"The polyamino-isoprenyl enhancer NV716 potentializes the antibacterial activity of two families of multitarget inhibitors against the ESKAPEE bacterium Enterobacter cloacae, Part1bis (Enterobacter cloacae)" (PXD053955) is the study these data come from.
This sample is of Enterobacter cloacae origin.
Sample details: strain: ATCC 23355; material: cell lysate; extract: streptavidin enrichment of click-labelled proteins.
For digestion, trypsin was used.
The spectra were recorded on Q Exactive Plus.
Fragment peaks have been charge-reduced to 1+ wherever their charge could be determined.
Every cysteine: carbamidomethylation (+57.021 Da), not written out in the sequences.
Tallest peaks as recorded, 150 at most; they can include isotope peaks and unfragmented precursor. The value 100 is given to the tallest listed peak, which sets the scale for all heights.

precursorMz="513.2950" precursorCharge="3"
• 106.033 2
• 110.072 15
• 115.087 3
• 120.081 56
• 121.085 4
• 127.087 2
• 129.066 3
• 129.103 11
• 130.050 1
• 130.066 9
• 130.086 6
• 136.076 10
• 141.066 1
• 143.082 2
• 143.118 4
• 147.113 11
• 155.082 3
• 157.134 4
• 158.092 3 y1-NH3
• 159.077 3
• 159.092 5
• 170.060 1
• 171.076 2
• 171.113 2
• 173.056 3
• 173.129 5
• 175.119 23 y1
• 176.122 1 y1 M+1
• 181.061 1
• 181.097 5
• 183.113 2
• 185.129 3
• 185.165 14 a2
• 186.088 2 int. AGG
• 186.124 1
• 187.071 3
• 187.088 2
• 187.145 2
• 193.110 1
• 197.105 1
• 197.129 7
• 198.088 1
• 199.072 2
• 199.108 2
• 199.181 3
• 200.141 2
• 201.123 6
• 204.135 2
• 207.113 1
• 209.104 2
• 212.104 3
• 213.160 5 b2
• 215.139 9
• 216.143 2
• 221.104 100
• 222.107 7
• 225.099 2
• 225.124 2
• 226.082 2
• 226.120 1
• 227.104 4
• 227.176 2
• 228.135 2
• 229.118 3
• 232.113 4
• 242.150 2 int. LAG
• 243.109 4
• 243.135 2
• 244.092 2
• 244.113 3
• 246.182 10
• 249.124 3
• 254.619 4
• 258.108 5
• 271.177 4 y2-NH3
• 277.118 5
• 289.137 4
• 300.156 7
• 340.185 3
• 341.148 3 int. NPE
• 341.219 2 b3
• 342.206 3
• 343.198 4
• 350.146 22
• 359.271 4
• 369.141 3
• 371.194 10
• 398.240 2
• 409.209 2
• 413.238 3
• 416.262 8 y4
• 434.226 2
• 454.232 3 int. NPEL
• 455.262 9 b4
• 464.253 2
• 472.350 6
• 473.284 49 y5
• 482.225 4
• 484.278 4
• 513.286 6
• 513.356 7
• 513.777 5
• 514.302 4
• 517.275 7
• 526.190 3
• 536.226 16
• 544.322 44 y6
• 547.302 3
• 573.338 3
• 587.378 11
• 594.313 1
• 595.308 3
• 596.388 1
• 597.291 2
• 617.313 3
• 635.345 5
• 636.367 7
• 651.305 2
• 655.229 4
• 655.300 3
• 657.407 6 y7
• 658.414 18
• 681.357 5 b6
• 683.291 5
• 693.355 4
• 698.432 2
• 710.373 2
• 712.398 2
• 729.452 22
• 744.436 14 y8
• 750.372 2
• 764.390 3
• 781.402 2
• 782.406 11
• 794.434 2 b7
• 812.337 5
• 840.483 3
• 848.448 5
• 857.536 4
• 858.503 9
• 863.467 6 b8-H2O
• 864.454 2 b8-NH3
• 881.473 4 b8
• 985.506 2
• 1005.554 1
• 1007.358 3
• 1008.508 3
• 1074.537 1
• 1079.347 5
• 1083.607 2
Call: VIQNPELSLAGGAIR (very high, 99%)
Modified residues: none
Theoretical neutral mass: 1536.8624 Da
Explained intensity: 23%
Bonds covered: 10 of 14
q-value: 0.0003
Observed mass: 1536.863 Da
Residues the ladder does not order: V1-I2, P5-E6, G12-I14